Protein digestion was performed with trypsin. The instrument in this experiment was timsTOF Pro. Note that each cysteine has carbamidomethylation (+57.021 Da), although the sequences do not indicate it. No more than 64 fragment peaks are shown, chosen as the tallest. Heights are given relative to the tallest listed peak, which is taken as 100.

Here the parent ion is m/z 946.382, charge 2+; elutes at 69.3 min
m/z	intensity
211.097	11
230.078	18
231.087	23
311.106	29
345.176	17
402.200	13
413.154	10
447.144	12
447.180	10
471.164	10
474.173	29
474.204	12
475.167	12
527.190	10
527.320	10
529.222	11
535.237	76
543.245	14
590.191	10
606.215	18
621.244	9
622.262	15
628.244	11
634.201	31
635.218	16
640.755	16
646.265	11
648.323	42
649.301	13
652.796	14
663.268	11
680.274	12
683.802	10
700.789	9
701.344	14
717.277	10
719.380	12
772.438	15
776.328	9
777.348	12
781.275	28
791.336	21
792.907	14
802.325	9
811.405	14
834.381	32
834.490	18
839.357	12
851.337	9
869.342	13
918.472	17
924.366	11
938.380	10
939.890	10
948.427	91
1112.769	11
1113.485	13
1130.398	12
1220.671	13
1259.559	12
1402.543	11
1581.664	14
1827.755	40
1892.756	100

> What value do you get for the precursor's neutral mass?
1890.749 Da; that is (m/z − 1.00728) times 2.

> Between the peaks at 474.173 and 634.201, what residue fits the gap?
The residue matching the gap of 160.028 is cysteine (C) with carbamidomethylation, residue mass 160.031.

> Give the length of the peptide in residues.
Its length is 15 residues.

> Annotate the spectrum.
535.237 y5, 648.323 y6 +L, 834.381 y8 +DA, 948.427 y9 +N, 1581.664 y13, 791.336 y13^2, 311.106 b2 +YM(ox), 474.173 b3 +Y, 634.201 b4 +C, 781.275 b5 +F, 345.176 y3-18, 402.200 y4-18, 701.344 y7-18, 700.789 y12-18^2, 717.277 b5-64

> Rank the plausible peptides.
YM(ox)YCFYNDALDGESK, 0.99

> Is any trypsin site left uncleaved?
Missed sites: 0.

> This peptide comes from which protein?
Endosomal protein P24B (emp24, Q9P7I9), residues 91 to 105.

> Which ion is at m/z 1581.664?
At m/z 1581.664: y13, corresponding to the last 13 residues (YCFYNDALDGESK), charge 1+.

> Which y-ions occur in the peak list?
y5, y6, y8, y9 and y13.